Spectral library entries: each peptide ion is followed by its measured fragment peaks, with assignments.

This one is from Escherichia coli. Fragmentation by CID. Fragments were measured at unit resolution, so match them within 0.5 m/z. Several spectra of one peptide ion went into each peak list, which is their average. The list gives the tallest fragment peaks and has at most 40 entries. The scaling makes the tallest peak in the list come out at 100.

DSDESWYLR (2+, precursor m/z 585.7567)
175.2	8	y1
203.0	5	b2
245.2	10	?
288.2	25	y2
300.2	14	b3-H2O
318.2	9	b3
419.2	6	a4
429.2	12	b4-H2O
447.0	24	b4
451.3	84	y3
452.3	17	y3+i
475.6	8	?
476.1	5	?
485.0	10	y7²⁺
498.2	5	?
516.2	14	b5-H2O
534.1	24	b5
637.4	69	y4
638.4	22	y4+i
684.3	9	?
702.2	24	b6-H2O
703.3	7	b6-H2O+i
720.2	23	b6
721.3	8	b6+i
724.4	100	y5
725.4	38	y5+i
734.5	5	?
784.4	6	?
853.4	29	y6
854.4	13	y6+i
865.1	10	?
883.3	15	b7
884.4	6	b7+i
950.5	7	y7-H2O
968.4	38	y7
969.4	19	y7+i
978.2	16	?
979.3	7	?
996.3	22	b8
997.4	10	b8+i
Confidence: 99%

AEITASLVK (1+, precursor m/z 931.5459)
355.1	17	?
383.1	25	?
446.3	32	y4
454.2	25	?
466.2	16	?
468.2	15	b5-H2O
482.1	24	?
486.2	12	b5
496.2	28	?
517.4	18	?
525.2	15	?
536.4	12	?
537.2	43	?
555.2	47	b6-H2O
562.2	16	?
567.3	13	?
573.2	22	b6
579.2	70	?
595.2	19	?
597.3	14	?
618.4	34	y6
636.3	38	?
650.2	99	?
651.3	16	?
654.3	61	?
655.3	14	?
668.3	61	b7-H2O
669.4	13	b7-H2O+i
672.3	20	?
678.2	29	?
686.3	37	b7
696.3	12	?
731.4	82	y7
732.4	18	y7+i
749.2	39	?
767.3	60	b8-H2O
768.4	15	b8-H2O+i
785.4	32	b8
913.5	100	p-H2O
914.5	23	?
Confidence: 99%

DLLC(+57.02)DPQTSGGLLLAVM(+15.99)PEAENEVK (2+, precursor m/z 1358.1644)
689.3	8	y6
915.4	80	y8
916.4	26	y8+i
998.4	11	?
1030.4	9	b9
1050.2	51	y20²⁺
1062.4	100	y9
1063.4	33	y9+i
1161.5	36	y10
1162.3	12	y10+i
1187.5	8	y22²⁺
1232.5	84	y11
1233.3	36	y11+i
1234.3	9	?
1244.0	10	y23²⁺
1257.1	16	?
1281.5	15	?
1282.6	10	?
1325.8	7	?
1326.6	12	?
1340.4	7	?
1345.3	18	y12
1458.7	20	y13
1459.6	12	y13+i
1465.5	8	b14-H2O
1483.5	48	b14
1484.6	24	b14+i
1554.6	20	b15
1555.6	12	b15+i
1635.6	8	b16-H2O
1636.6	6	?
1653.7	47	b16
1654.7	30	b16+i
1655.7	8	?
1685.6	14	y16
1686.7	7	y16+i
1772.6	7	?
1800.6	33	b17
1801.7	24	b17+i
1802.8	7	?
Confidence: 99%